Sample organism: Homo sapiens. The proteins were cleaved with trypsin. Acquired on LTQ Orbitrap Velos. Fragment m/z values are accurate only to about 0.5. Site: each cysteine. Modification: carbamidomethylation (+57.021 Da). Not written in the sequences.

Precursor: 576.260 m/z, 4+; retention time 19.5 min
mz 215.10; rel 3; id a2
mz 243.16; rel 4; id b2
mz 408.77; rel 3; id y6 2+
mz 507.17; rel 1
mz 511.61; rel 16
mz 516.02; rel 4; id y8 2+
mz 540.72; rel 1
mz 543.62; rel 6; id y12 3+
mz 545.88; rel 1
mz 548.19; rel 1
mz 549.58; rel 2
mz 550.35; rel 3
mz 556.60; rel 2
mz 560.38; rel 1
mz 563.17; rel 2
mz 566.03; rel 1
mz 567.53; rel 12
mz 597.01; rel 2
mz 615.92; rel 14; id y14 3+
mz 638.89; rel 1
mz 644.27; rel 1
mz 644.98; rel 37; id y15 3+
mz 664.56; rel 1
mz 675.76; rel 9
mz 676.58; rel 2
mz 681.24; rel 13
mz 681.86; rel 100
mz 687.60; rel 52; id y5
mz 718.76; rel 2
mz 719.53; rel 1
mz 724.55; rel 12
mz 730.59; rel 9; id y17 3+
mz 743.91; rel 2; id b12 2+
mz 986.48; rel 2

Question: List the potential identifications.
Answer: LEQSGCYHHCVDENIERR, probability 99%

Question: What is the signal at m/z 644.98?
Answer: For m/z 644.98, the assignment is y15 3+: the last 15 residues (SGCYHHCVDENIERR), charge 3+.

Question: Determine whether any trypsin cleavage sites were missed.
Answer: Yes; the enzyme missed 1, after R17.

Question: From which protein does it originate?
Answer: Protein naked cuticle homolog 1 (NKD1, Q969G9), residues 239 to 256.

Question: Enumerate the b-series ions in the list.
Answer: b2 and b12.